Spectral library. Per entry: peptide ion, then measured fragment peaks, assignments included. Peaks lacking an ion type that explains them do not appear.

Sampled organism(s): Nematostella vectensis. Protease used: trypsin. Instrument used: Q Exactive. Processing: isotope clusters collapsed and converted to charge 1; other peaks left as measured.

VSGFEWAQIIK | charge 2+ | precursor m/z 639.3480
Mz = 101.071 intensity = 4 annotation = imm. Q | Mz = 102.055 intensity = 8 annotation = imm. E | Mz = 120.081 intensity = 95 annotation = imm. F
Mz = 129.102 intensity = 18 annotation = y1-H2O | Mz = 130.086 intensity = 21 annotation = y1-NH3 | Mz = 145.061 intensity = 4 annotation = internal SG
Mz = 147.113 intensity = 46 annotation = y1 | Mz = 159.093 intensity = 16 annotation = imm. W | Mz = 159.113 intensity = 75 annotation = a2
Mz = 169.097 intensity = 9 annotation = b2-H2O | Mz = 177.102 intensity = 39 annotation = internal GF-CO | Mz = 187.107 intensity = 61 annotation = b2
Mz = 200.103 intensity = 11 annotation = internal AQ | Mz = 205.097 intensity = 23 annotation = internal GF | Mz = 226.118 intensity = 37 annotation = b3-H2O
Mz = 242.150 intensity = 3 annotation = internal QI | Mz = 244.129 intensity = 18 annotation = b3 | Mz = 249.123 intensity = 8 annotation = internal FE-CO
Mz = 260.197 intensity = 24 annotation = y2 | Mz = 277.118 intensity = 13 annotation = internal FE | Mz = 292.129 intensity = 17 annotation = internal SGF
Mz = 313.188 intensity = 9 annotation = internal AQI | Mz = 334.139 intensity = 3 annotation = internal GFE | Mz = 373.279 intensity = 20 annotation = y3
Mz = 386.181 intensity = 17 annotation = internal WAQ | Mz = 421.172 intensity = 14 annotation = internal SGFE | Mz = 484.312 intensity = 9 annotation = y4-NH3
Mz = 499.265 intensity = 11 annotation = internal WAQI | Mz = 501.339 intensity = 18 annotation = y4 | Mz = 515.225 intensity = 9 annotation = internal EWAQ
Mz = 572.378 intensity = 59 annotation = y5 | Mz = 758.456 intensity = 100 annotation = y6 | Mz = 869.492 intensity = 5 annotation = y7-H2O
Mz = 870.472 intensity = 3 annotation = y7-NH3 | Mz = 887.499 intensity = 79 annotation = y7 | Mz = 1034.563 intensity = 16 annotation = y8
Mz = 1091.587 intensity = 71 annotation = y9 | Mz = 1178.619 intensity = 64 annotation = y10
Certainty: 99%

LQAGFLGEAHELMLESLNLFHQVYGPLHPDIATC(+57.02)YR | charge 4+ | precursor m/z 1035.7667
Mz = 313.186 intensity = 2 annotation = b3 | Mz = 517.277 intensity = 3 annotation = b5 | Mz = 700.345 intensity = 2 annotation = y12 2+
Mz = 783.379 intensity = 7 annotation = y6 | Mz = 895.437 intensity = 3 annotation = y15 2+ | Mz = 963.962 intensity = 4 annotation = y16 2+
Mz = 995.461 intensity = 45 annotation = y8 | Mz = 1132.526 intensity = 5 annotation = y9 | Mz = 1151.076 intensity = 2 annotation = y19 2+
Mz = 1399.676 intensity = 8 annotation = y12 | Mz = 1504.773 intensity = 5 annotation = b27 2+ | Mz = 1558.786 intensity = 2 annotation = y26 2+
Mz = 1562.746 intensity = 3 annotation = y13 | Mz = 1661.802 intensity = 4 annotation = y14 | Mz = 1771.881 intensity = 3 annotation = y15-H2O
Mz = 2073.996 intensity = 8 annotation = y17 | Mz = 2630.285 intensity = 3 annotation = y22 | Mz = 2743.360 intensity = 8 annotation = y23
Mz = 2987.466 intensity = 5 annotation = y25 | Mz = 3116.509 intensity = 6 annotation = y26 | Mz = 3253.572 intensity = 10 annotation = y27
Mz = 3623.779 intensity = 22 annotation = y31 | Mz = 3898.899 intensity = 52 annotation = y34 | Mz = 4009.928 intensity = 5 annotation = y35-NH3
Mz = 4140.043 intensity = 100 annotation = precursor
Certainty: 99%